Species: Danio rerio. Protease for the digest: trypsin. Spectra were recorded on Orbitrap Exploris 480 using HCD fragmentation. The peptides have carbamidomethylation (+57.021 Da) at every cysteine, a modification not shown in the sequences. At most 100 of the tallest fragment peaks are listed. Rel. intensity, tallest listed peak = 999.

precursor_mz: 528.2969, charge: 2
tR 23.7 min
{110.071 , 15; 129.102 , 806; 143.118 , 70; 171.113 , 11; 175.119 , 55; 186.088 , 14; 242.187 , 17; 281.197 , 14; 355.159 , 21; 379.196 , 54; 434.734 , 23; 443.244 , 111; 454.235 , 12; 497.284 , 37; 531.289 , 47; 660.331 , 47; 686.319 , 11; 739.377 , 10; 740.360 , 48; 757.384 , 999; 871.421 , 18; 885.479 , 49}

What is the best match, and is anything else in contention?
GLKPEQVER (confident)

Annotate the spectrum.
757.384,y6
443.244,y7²⁺
143.118,a2
175.119,y1
379.196,y6²⁺
885.479,y7
740.360,y6-NH3
531.289,y4
660.331,y5
434.734,y7-NH3²⁺
355.159,PEQ internal
242.187,LK internal
281.197,b3-H2O
171.113,b2
739.377,y6-H2O

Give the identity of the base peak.
The annotation at m/z 757.384 is y6, which stands for the last 6 residues (PEQVER), charge 1+.

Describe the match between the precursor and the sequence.
A theoretical m/z of 528.2958 puts the error at +2.0 ppm.

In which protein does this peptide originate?
Aspartate aminotransferase, mitochondrial (got2a, Q7SYK7), residues 383 to 391 (not unique: other genes encoding it, 1).